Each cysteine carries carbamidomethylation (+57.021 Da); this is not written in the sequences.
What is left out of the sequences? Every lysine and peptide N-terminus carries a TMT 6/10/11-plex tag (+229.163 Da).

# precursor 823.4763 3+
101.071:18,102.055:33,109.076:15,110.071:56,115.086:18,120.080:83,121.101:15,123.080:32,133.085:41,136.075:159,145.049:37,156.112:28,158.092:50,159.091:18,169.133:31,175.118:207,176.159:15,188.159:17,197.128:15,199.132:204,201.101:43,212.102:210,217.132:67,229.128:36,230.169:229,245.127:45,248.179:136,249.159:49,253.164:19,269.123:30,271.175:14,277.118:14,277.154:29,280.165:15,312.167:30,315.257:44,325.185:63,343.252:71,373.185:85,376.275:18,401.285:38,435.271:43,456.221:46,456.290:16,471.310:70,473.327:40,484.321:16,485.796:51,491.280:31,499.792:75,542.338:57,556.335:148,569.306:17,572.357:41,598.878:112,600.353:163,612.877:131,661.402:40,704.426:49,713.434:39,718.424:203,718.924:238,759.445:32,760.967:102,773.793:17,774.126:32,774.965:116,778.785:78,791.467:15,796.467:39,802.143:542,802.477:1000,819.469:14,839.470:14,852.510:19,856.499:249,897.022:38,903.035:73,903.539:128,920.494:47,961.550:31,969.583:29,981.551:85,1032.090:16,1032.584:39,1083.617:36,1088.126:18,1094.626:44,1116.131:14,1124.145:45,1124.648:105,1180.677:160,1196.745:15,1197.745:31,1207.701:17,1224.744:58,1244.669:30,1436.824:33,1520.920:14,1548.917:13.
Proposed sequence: LQELRELIPNIPFQM[Oxidation]LLR (prob. 0.99)
Elemental formula: C110[13C]4H191N28[15N]O29S | Calculated mass: 2467.4188 Da | Precursor error: -4.7 ppm | Matched intensity: 64% | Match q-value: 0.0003
Ions assigned:
802.477,precursor-64^3+i
802.143,precursor-64^3
856.499,y(7)-64
718.924,b(10)^2+i
230.169,whole tag
175.118,y(1)
718.424,b(10)^2
600.353,b(3)
1180.677,y(10)-64
556.335,b(7)^2
612.877,b(8)^2
774.965,b(11)^2
981.551,b(6)-17
373.185,int(PFQ)
120.080,Imm-F
499.792,b(6)^2
343.252,b(1)
471.310,b(2)
325.185,int(IPN)
1224.744,b(8)
158.092,y(1)-17
920.494,y(7)
1094.626,b(7)-17
315.257,a(1)
435.271,b(5)^2
572.357,a(3)
661.402,b(9)^2
713.434,b(4)
401.285,y(3)
897.022,b(13)^2
1083.617,y(9)-64
102.055,Imm-E
759.445,y(6)-64
491.280,b(6)-17^2
1244.669,y(10)
969.583,y(8)-64
852.510,b(5)-17
101.071,Imm-Q
569.306,int(PNIPF)
484.321,y(4)-64
1196.745,a(8)
1520.920,a(11)
271.175,y(2)-17
1548.917,b(11)

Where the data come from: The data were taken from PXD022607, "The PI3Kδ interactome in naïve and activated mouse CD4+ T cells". Sample: Mus musculus. Experimental condition: material: CD4+ T cell blasts; extract: streptavidin affinity purification; mixed: p110δ-AviTag vs control pull-down, unstimulated vs TCR-stimulated. For digestion, trypsin was used. The measurements used Q Exactive Plus as the mass spectrometer and HCD for fragmentation.